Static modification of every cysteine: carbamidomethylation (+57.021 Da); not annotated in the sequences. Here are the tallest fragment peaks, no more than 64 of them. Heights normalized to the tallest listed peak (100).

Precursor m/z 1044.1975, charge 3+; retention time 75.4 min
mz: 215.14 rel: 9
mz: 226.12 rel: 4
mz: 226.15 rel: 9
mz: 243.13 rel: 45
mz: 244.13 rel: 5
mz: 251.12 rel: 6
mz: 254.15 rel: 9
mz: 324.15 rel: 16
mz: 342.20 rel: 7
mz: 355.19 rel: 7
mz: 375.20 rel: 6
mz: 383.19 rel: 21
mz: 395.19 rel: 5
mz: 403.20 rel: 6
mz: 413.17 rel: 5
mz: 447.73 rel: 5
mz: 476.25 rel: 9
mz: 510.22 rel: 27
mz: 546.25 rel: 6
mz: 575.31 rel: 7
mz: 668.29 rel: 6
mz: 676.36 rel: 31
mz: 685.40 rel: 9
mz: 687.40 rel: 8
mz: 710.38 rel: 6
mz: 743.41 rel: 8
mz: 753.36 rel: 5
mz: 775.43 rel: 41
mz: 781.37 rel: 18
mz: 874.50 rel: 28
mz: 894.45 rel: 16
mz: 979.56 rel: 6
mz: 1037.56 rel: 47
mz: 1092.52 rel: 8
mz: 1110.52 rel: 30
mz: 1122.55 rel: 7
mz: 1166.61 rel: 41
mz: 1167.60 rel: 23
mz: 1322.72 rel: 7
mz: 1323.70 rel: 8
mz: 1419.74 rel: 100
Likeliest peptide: LEVPPEADGTLLTDLM[+15.9949]PGVEYVVTVTAER
Est. probability: 90%
Elemental formula: C138H224N32O48S; Error: -2.7 ppm; Share of listed intensity explained: 71%; Protein: Tenascin-X (TNXB, P22105); Residues: 884-912; Protein's organism: Homo sapiens; Precursor neutral mass: 3129.571 Da
Labelled peaks:
y13 1419.74
y9 1037.56
b2 243.13
y10 1166.61
y7 775.43
y6 676.36
y8 874.50
internal PPEAD 510.22
internal PGVE 383.19
internal PPE 324.15
y4 476.25
a2 215.14
internal PGV 254.15
b11 1122.55
y5 575.31
b3 342.20
y13++ 710.38
internal PGVEY 546.25
y3 375.20
internal PPEA 395.19
internal PEAD 413.17

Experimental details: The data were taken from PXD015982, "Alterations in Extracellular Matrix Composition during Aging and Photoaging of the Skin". The specimen is from Homo sapiens. The sample: material: skin, inner arm (sun-protected). Proteins were subjected to digestion with trypsin. Instrument = LTQ Orbitrap Velos.